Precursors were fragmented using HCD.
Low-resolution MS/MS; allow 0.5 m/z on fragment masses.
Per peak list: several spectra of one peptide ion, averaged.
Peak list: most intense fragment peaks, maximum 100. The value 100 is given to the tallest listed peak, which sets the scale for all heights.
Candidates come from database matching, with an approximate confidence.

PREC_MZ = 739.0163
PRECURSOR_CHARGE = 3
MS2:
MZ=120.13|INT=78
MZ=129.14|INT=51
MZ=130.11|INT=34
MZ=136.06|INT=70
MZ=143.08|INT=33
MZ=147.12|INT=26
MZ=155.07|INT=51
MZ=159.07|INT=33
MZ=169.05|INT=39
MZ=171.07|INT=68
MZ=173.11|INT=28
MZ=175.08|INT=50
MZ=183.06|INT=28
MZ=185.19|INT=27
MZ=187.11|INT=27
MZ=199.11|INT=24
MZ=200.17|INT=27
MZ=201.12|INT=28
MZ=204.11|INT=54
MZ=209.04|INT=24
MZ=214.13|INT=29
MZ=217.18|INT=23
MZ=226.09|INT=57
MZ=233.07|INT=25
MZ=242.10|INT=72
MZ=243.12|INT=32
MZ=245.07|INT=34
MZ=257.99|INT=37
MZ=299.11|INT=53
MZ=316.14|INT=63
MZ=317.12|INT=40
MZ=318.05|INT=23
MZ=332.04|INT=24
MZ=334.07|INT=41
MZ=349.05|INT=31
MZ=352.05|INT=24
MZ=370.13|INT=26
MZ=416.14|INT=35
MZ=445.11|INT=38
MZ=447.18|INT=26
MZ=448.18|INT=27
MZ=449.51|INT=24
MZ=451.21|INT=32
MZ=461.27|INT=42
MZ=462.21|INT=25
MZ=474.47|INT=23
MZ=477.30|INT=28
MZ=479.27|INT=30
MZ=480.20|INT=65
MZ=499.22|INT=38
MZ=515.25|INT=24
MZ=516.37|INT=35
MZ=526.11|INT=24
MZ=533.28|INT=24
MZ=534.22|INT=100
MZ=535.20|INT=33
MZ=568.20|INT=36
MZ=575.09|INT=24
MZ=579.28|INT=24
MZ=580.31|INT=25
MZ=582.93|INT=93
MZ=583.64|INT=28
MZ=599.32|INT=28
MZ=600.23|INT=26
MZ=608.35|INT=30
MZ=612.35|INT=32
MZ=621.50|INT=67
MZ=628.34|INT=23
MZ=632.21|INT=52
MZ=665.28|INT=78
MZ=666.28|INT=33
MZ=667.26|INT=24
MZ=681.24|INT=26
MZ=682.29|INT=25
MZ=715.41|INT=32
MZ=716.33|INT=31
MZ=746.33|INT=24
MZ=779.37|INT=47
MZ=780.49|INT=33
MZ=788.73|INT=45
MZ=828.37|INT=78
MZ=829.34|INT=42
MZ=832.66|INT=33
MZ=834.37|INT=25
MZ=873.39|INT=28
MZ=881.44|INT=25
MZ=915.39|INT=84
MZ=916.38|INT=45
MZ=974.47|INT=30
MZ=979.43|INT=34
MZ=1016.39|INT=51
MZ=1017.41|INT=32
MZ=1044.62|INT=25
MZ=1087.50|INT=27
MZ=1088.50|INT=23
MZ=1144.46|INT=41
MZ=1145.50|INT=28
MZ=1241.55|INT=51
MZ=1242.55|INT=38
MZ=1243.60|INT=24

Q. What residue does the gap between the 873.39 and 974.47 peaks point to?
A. Difference 101.08, in line with threonine (T) (residue mass 101.05).

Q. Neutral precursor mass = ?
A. 2214.027 Da. Working: subtract the proton mass 1.00728 from the m/z, then multiply by 3.

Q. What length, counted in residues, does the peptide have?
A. It has 20 residues.

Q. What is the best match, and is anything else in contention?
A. VAQWM[Oxidation]LQTPGATSYMGC[Carbamidomethyl]IGK, probability 0.95

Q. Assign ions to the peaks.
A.
imm(Y): 136.06
a2: 143.08
y1: 147.12
imm(W): 159.07
b2: 171.07
y2-17: 187.11
y2: 204.11
b3: 299.11
y4: 477.30
y5: 534.22
y5 iso1: 535.20
y12^2+: 621.50
b5: 632.21
y6: 665.28
y6 iso1: 666.28
y7: 828.37
y7 iso1: 829.34
b7: 873.39
y8: 915.39
y8 iso1: 916.38
b8: 974.47
y9: 1016.39
y9 iso1: 1017.41
y10: 1087.50
y10 iso1: 1088.50
y11: 1144.46
y11 iso1: 1145.50
y12: 1241.55
y12 iso1: 1242.55

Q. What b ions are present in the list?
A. b2, b3, b5, b7 and b8.